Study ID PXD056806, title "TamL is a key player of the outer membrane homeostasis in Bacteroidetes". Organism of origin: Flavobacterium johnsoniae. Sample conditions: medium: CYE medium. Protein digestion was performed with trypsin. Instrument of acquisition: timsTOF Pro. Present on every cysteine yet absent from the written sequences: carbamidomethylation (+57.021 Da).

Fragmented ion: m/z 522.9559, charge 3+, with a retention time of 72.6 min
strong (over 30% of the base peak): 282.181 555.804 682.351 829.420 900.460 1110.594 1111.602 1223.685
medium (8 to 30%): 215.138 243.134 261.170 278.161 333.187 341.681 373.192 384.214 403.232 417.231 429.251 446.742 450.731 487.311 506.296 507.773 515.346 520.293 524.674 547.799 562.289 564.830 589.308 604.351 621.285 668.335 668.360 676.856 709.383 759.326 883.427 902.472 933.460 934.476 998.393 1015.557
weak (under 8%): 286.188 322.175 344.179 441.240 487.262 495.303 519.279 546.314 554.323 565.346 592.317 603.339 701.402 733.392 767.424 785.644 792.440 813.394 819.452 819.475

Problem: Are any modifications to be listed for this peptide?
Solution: No reportable modification.

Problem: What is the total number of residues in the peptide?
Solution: 13 residues in total.

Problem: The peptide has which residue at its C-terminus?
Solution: Arginine, R.

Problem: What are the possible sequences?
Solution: TLELPLAFYSEKR
How sure: very high
Alternatives: none found

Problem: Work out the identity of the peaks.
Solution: 519.28: y4; 682.35: y5; 341.68: y5^2; 829.42: y6; 900.46: y7; 450.73: y7^2; 1110.59: y9; 555.80: y9^2; 1223.69: y10; 676.86: y11^2; 733.39: y12^2; 215.14: b2; 344.18: b3; 554.32: b5; 286.19: y2-NH3; 883.43: y7-NH3; 603.34: y10-H2O^2; 668.36: y11-NH3^2; 243.13: int LE; 282.18: int PLA; 429.25: int PLAF; 592.32: int PLAFY

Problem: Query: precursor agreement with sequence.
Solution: The error is +0.3 ppm relative to the theoretical m/z of 522.9557.

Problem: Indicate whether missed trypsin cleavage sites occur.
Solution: The sequence shows 1: after K12.